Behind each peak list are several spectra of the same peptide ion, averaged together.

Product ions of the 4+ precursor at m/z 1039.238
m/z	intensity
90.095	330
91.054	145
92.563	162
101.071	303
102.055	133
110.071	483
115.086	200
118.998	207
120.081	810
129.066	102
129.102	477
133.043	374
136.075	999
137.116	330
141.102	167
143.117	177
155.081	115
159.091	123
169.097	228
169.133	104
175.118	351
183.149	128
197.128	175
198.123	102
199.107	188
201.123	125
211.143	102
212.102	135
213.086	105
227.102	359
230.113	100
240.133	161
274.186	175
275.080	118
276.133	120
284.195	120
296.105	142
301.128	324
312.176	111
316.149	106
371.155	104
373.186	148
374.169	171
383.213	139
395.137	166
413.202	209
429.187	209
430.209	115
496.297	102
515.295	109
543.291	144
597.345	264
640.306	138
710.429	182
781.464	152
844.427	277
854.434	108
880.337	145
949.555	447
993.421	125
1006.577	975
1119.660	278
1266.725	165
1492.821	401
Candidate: YHQFSGC[+57.0215]INC[+57.0215]GLC[+57.0215]YAACPQFGLNPEFIGPAAITLAHR
Estimated probability: 0.90
Also possible: none in contention
PTMs: carbamidomethylation on C7, carbamidomethylation on C10 and carbamidomethylation on C13
Molecular formula: C185H273N51O51S4
Residues whose order the peaks leave open: Y1-H2, F4-C7, N9-N23, P24-E25, P29-A30
Explained peaks: [(101.07, "imm. Q"), (102.06, "imm. E"), (110.07, "imm. H"), (120.08, "imm. F"), (133.04, "imm. C(cam)"), (136.08, "imm. Y"), (141.10, "PA-CO internal"), (155.08, "GP internal"), (169.10, "PA internal"), (175.12, "y1"), (199.11, "PE-CO internal"), (212.10, "NP internal"), (227.10, "PE internal"), (240.13, "PAA internal"), (275.08, "NC[+57.0215] internal"), (276.13, "QF internal"), (301.13, "b2"), (312.18, "y2"), (373.19, "PQF internal"), (374.17, "PEF internal"), (383.21, "y3"), (395.14, "C[+57.0215]YA internal"), (429.19, "b3"), (430.21, "PQFG internal"), (496.30, "y4"), (543.29, "PQFGL internal"), (597.35, "y5"), (710.43, "y6"), (781.46, "y7"), (880.34, "b7"), (949.56, "y9"), (993.42, "b8"), (1006.58, "y10"), (1119.66, "y11"), (1266.73, "y12"), (1492.82, "y14")]

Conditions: The analysed material came from Escherichia coli. Fragmentation used: HCD.